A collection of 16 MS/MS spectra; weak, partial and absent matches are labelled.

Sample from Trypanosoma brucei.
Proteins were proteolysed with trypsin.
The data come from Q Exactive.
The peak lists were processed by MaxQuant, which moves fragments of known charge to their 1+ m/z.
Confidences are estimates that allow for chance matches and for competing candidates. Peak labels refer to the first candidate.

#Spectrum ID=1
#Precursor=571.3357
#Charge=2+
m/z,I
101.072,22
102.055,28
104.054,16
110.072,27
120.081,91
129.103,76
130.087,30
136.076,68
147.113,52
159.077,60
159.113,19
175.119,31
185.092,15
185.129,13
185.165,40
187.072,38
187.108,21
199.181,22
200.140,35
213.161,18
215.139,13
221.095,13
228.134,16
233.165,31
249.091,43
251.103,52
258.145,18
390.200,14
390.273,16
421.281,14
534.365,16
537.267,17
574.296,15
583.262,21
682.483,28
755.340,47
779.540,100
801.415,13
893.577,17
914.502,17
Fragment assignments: 147.113 (y1), 682.483 (y6), 779.540 (y7), 390.273 (y7²⁺), 893.577 (y8), 249.091 (b2), 129.103 (y1-H2O), 130.087 (y1-NH3), 185.092 (b2-CH4SO), 221.095 (a2), 421.281 (PPLI internal), 534.365 (PPLIL internal), 104.054 (imm M)
Top hit: M[+15.9949]TNPPLILVK - high, 90%
Error: -0.7 ppm | Share of listed intensity explained: 35% | Species: Trypanosoma brucei | Residues whose order the peaks leave open: M1-T2, P5-V9

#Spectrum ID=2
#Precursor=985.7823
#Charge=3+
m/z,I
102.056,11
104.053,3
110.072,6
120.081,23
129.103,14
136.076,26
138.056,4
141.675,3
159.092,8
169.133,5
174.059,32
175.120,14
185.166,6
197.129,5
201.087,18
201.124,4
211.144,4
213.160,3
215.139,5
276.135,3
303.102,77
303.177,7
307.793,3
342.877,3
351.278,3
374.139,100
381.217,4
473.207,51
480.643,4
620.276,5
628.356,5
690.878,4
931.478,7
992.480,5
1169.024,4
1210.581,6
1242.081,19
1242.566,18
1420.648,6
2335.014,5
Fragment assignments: 381.217 (y3), 1420.648 (y12), 1242.081 (y22²⁺), 174.059 (b1), 303.102 (b2), 374.139 (b3), 473.207 (b4), 620.276 (b5), 129.103 (y1-H2O), 201.087 (EA internal), 102.056 (imm E), 104.053 (imm M), 110.072 (imm H), 120.081 (imm F), 136.076 (imm Y)
Top hit: [+42.0106]-MEAVFYAFASFGTAPTKEM[+15.9949]DNAHFSK - high, 90%
Error: -0.2 ppm | Share of listed intensity explained: 74% | Species: Trypanosoma brucei | Residues whose order the peaks leave open: Y6-A14, P15-H23, F24-K26

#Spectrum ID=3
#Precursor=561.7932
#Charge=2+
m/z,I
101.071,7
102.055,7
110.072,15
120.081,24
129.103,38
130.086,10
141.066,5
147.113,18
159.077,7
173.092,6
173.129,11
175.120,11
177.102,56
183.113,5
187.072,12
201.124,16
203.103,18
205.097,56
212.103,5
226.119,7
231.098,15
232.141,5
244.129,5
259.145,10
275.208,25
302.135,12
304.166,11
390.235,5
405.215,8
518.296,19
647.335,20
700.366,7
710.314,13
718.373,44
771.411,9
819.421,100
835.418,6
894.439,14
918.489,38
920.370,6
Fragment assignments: 147.113 (y1), 275.208 (y2), 390.235 (y3), 518.296 (y5), 647.335 (y6), 718.373 (y7), 819.421 (y8), 918.489 (y9), 205.097 (b2), 304.166 (b3), 405.215 (b4), 129.103 (y1-H2O), 130.086 (y1-NH3), 700.366 (y7-H2O), 177.102 (a2), 159.077 (EG-CO internal), 173.092 (TA internal), 173.129 (VT-CO internal), 183.113 (VT-H2O internal), 187.072 (EG internal), 201.124 (VT internal), 244.129 (DK internal), 302.135 (TAE internal), 102.055 (imm E), 120.081 (imm F)
Top hit: GFVTAEGADKK - very high, 99%
Error: +0.1 ppm | Share of listed intensity explained: 79% | Species: Trypanosoma brucei | Residues whose order the peaks leave open: G1-F2, G7-A8

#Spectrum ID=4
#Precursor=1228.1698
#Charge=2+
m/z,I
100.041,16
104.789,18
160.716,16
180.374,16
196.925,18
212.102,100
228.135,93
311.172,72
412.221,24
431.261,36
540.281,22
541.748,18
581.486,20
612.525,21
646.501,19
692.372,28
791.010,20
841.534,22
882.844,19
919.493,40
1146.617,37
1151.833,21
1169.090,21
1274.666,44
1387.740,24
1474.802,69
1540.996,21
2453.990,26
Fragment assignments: 431.261 (y4), 692.372 (y6), 919.493 (y8), 1146.617 (y10), 1274.666 (y11), 1474.802 (y13), 228.135 (b2), 540.281 (b5), 311.172 (b3-H2O), 212.102 (PN internal), 412.221 (TPNV internal)
Top hit: NITPNVTQLSIQNLVQNFGNIK - high, 90%
Error: +0.8 ppm | Share of listed intensity explained: 63% | Species: Trypanosoma brucei | Residues whose order the peaks leave open: N1-I2, T3-N5, V6-L9, S10-I11, N13-L14, V15-Q16, N17-F18, G19-K22

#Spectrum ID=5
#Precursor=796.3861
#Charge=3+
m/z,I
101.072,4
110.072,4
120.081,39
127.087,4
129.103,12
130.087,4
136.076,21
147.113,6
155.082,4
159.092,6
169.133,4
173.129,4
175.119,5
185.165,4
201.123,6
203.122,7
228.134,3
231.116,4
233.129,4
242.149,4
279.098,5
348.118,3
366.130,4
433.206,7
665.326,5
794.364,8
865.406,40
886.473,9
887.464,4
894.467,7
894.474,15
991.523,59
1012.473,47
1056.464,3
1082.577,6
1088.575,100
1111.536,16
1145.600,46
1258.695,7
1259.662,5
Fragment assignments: 147.113 (y1), 886.473 (y7), 1082.577 (y9), 231.116 (b2), 129.103 (y1-H2O), 130.087 (y1-NH3), 203.122 (a2), 101.072 (imm Q), 120.081 (imm F), 136.076 (imm Y)
Top hit: MVTPTATASDTDNPVSTYFLQK - low, 60%

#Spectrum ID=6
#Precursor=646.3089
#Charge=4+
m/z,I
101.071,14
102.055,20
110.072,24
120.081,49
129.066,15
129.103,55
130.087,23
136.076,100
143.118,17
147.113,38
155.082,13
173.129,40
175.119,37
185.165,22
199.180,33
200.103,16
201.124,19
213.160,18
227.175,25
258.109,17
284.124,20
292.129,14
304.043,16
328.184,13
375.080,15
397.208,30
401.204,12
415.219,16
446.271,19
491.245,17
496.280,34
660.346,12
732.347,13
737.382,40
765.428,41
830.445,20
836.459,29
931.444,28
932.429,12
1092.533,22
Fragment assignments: 147.113 (y1), 491.245 (y5), 732.347 (b7), 129.103 (y1-H2O), 130.087 (y1-NH3), 201.124 (y2-NH3), 102.055 (imm E), 110.072 (imm H)
Top hit: GTHEHGLMSIIGGGDSASAAELSGEAK - low, 60%

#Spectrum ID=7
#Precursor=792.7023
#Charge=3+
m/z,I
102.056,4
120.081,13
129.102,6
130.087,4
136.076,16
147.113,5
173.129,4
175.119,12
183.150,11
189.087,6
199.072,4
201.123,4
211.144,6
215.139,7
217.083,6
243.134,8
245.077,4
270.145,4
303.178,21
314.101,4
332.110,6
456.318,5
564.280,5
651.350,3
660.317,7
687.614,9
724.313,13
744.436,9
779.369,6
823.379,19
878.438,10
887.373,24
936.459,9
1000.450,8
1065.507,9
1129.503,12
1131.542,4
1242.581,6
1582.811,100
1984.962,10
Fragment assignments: 175.119 (y1), 564.280 (y4), 724.313 (y5), 887.373 (y6), 1000.450 (y7), 1129.503 (y8), 1242.581 (y9), 217.083 (b2), 332.110 (b3), 660.317 (y5-CH4SO), 823.379 (y6-CH4SO), 936.459 (y7-CH4SO), 1065.507 (y8-CH4SO), 199.072 (b2-H2O), 314.101 (b3-H2O), 189.087 (a2), 102.056 (imm E), 136.076 (imm Y)
Top hit: DTDESTVTVSVLEIYC[+57.0215]EM[+15.9949]IR - high, 90%
Error: -0.9 ppm | Share of listed intensity explained: 40% | Species: Trypanosoma brucei | Residues whose order the peaks leave open: D1-T2, E4-V11, E17-I19

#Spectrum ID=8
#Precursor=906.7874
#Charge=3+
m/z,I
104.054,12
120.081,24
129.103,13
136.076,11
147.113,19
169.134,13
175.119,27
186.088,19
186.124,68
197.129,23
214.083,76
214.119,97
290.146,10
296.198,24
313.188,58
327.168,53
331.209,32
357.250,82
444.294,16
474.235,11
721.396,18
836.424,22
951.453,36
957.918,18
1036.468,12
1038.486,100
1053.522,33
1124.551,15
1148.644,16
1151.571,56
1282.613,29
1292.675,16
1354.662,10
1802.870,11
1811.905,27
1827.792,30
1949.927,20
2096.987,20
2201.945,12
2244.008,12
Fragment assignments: 175.119 (y1), 331.209 (y3), 444.294 (y4), 721.396 (y6), 836.424 (y7), 951.453 (y8), 1038.486 (y9), 1151.571 (y10), 1282.613 (y11), 214.119 (b2), 313.188 (b3), 186.124 (a2), 169.134 (VP-CO internal), 186.088 (NA internal), 197.129 (VP internal), 296.198 (VVP internal), 104.054 (imm M), 136.076 (imm Y)
Top hit: NVVPVVLDAGTDNAAMLSDDNYIGVR - high, 90%
Error: +2.7 ppm | Share of listed intensity explained: 55% | Species: Trypanosoma brucei | Residues whose order the peaks leave open: N1-V2, P4-A15, N21-Y22, G24-V25

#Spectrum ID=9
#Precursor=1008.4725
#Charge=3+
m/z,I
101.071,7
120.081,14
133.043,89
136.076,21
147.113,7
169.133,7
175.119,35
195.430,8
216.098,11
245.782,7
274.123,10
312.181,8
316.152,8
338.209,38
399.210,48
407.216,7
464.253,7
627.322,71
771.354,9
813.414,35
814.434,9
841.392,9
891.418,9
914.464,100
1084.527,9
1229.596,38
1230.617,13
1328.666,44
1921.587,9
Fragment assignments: 175.119 (y1), 312.181 (y2), 399.210 (y3), 627.322 (y5), 813.414 (y7), 407.216 (y7²⁺), 914.464 (y8), 1229.596 (y11), 1328.666 (y12), 338.209 (b3), 216.098 (NT internal), 274.123 (LC[+57.0215] internal), 316.152 (SEV internal), 101.071 (imm Q), 120.081 (imm F), 133.043 (imm C(cam))
Top hit: [-17.0265]-QLLC[+57.0215]GNTSM[+15.9949]IFTNSEVSDITSVLDSHR - high, 90%
Error: -1.8 ppm | Share of listed intensity explained: 82% | Species: Trypanosoma brucei | Residues whose order the peaks leave open: Q1-L3, C4-E15, S17-I19, S21-V22, L23-D24

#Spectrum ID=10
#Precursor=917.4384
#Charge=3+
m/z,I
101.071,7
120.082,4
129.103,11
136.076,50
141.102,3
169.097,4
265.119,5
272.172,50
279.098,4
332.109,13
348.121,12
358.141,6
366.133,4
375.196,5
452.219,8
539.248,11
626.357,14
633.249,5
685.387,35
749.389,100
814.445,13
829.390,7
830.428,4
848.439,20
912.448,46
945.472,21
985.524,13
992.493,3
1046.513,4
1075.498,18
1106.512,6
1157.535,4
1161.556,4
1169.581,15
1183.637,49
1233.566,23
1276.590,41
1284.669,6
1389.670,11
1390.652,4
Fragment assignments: 452.219 (y4), 539.248 (y5), 749.389 (y7), 375.196 (y7²⁺), 912.448 (y8), 1075.498 (y9), 1233.566 (y11), 626.357 (b5), 814.445 (b7), 945.472 (b8), 1046.513 (b9), 1161.556 (b10), 1276.590 (b11), 1389.670 (b12), 1106.512 (b19²⁺), 129.103 (y1-H2O), 685.387 (y7-CH4SO), 1169.581 (y11-CH4SO), 829.390 (b15-H2O²⁺), 265.119 (TY internal), 332.109 (TDD internal), 348.121 (MTD internal), 101.071 (imm Q), 136.076 (imm Y)
Top hit: VREQLSTMTDDLQGTYYPLSGM[+15.9949]TK - very high, 99%
Error: -0.2 ppm | Share of listed intensity explained: 72% | Residues whose order the peaks leave open: V1-L5, S6-T7, G14-T15, P18-L19, G21-K24

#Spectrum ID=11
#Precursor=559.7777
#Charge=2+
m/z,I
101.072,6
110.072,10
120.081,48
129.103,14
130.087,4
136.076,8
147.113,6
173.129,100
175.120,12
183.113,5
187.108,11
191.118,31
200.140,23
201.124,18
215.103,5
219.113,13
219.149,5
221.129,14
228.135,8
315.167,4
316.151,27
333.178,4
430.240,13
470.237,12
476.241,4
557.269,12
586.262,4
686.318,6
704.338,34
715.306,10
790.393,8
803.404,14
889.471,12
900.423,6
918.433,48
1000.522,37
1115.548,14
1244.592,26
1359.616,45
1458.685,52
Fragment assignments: 147.113 (y1), 333.178 (y3), 470.237 (y4), 557.269 (y5), 704.338 (y6), 803.404 (y7), 918.433 (y8), 201.124 (b2), 316.151 (b3), 129.103 (y1-H2O), 130.087 (y1-NH3), 187.108 (y2-NH3), 315.167 (y3-H2O), 900.423 (y8-H2O), 183.113 (b2-H2O), 173.129 (a2), 215.103 (DV internal), 110.072 (imm H), 120.081 (imm F)
Top hit: SIDVFSHEGK - very high, 99%
Error: +0.4 ppm | Share of listed intensity explained: 52% | Species: Trypanosoma brucei | Residues whose order the peaks leave open: S1-I2, E8-G9

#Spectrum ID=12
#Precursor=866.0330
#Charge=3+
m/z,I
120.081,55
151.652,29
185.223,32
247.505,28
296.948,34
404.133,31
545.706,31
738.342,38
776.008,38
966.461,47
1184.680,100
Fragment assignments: 738.342 (y6), 966.461 (y8), 120.081 (imm F)
Top hit: MGQPDDFQSFM[+15.9949]C[+57.0215]AVIDETAFDR - low, 40% or M[+15.9949]GQPDDFQSFMC[+57.0215]AVIDETAFDR - very low, 15%
The doubt is over which residue is modified.

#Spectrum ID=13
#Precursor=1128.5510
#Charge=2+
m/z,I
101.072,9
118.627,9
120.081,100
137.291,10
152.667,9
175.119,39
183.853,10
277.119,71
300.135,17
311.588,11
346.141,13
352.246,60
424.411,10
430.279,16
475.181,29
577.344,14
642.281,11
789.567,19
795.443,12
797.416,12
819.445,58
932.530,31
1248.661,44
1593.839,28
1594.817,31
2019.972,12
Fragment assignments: 175.119 (y1), 430.279 (y4), 577.344 (y5), 819.445 (y8), 932.530 (y9), 1248.661 (y12), 1593.839 (y15), 797.416 (y15²⁺), 346.141 (b3), 475.181 (b4), 277.119 (FE internal), 101.072 (imm Q), 120.081 (imm F)
Top hit: [-17.0265]-QSFESTPFTSTQIGNAFAALR - high, 90%
Error: +0.7 ppm | Share of listed intensity explained: 68% | Species: Trypanosoma brucei | Residues whose order the peaks leave open: Q1-F3, S5-T6, P7-T9, S10-Q12, G14-A16, A18-L20

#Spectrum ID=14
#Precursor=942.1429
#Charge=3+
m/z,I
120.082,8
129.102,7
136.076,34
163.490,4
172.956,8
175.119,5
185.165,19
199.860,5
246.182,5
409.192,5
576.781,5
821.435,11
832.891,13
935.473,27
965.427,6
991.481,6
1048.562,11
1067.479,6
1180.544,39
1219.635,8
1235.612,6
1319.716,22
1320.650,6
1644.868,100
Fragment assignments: 246.182 (y2), 821.435 (y7), 935.473 (y8), 1048.562 (y9), 1319.716 (y12), 1644.868 (y15), 1180.544 (b10), 129.102 (y1-H2O), 185.165 (a2), 120.082 (imm F), 136.076 (imm Y)
Top hit: IVDM[+15.9949]GLDKEYPPMTGLLNFVEEAVK - high, 90%
Error: -0.2 ppm | Share of listed intensity explained: 77% | Species: Trypanosoma brucei | Residues whose order the peaks leave open: I1-Y10, P11-M13, T14-L16, F19-A23, V24-K25

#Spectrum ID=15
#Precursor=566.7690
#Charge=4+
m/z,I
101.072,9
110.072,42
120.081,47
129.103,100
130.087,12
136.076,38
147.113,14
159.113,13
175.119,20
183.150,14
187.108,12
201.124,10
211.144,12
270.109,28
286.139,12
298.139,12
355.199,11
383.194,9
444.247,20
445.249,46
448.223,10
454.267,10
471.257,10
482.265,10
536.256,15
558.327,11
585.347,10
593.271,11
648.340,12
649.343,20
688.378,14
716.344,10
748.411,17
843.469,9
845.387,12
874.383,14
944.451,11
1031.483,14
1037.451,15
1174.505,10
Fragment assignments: 147.113 (y1), 536.256 (y4), 593.271 (y5), 874.383 (y8), 1037.451 (y9), 1174.505 (y10), 129.103 (y1-H2O), 130.087 (y1-NH3), 298.139 (b3-NH3), 270.109 (PGD internal), 482.265 (PGDVL internal), 101.072 (imm Q), 110.072 (imm H), 120.081 (imm F), 136.076 (imm Y)
Top hit: DAKPGDVLFFHYSGHGTQC[+57.0215]K - high, 90%
Error: -0.5 ppm | Share of listed intensity explained: 52% | Residues whose order the peaks leave open: D1-F10, S13-H15, T17-C19

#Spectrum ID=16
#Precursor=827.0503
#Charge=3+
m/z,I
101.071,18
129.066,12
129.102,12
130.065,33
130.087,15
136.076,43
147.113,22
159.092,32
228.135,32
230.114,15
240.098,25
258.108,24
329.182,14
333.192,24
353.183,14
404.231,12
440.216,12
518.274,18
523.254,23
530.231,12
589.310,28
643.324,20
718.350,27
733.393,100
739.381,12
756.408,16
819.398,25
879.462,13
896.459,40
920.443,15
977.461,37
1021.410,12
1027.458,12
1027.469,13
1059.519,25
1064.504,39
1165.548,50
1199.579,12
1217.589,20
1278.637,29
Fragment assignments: 147.113 (y1), 523.254 (y5), 733.393 (y7), 896.459 (y8), 1059.519 (y9), 1217.589 (y11), 258.108 (b2), 1021.410 (b9), 129.102 (y1-H2O), 130.087 (y1-NH3), 1199.579 (y11-H2O), 240.098 (b2-H2O), 353.183 (b3-H2O), 440.216 (b4-H2O), 230.114 (a2), 329.182 (QLS internal), 101.071 (imm Q), 136.076 (imm Y)
Top hit: EQLSTMTDDLQGTYYPLSGMTK - high, 90%
Error: -0.1 ppm | Share of listed intensity explained: 46% | Residues whose order the peaks leave open: E1-Q2, L3-D9, L10-Q11, G12-T13, P16-L17, S18-T21